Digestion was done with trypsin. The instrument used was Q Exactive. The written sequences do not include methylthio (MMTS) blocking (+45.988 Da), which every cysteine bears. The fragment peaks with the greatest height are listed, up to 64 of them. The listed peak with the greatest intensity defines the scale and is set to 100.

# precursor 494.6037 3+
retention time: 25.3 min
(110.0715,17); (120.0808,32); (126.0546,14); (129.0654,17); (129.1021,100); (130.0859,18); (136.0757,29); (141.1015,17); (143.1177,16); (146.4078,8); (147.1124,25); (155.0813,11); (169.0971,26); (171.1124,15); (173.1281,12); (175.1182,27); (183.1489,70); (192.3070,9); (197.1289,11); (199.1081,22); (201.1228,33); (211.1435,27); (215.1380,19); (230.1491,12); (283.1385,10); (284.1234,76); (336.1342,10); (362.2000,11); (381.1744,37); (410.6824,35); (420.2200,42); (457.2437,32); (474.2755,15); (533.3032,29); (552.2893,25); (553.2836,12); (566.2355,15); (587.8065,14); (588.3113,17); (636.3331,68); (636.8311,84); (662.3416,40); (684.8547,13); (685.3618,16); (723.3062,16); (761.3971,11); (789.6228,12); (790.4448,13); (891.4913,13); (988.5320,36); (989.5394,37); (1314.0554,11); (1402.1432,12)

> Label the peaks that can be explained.
175.12 y1, 420.22 y4, 533.30 y5, 662.34 y6, 790.44 y7, 891.49 y8, 988.53 y9, 552.29 y10^2, 587.81 y11^2, 636.33 y12^2, 684.85 y13^2, 211.14 b2, 183.15 a2, 284.12 int(PAD), 381.17 int(PPAD), 588.31 y11^2+i, 636.83 y12^2+i, 685.36 y13^2+i, 989.54 y9+i

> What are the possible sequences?
LPPADPTKEISGTR (confidence 0.99)

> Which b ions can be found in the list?
b2.

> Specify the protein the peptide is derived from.
Dihydrolipoyllysine-residue succinyltransferase component of 2-oxoglutarate dehydrogenase complex, mitochondrial (LOC103514126, A0A3Q0J7P1), residues 104 to 117; it is shared, with other genes numbering 1.

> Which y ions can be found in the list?
y1, y4, y5, y6, y7, y8, y9, y10, y11, y12 and y13.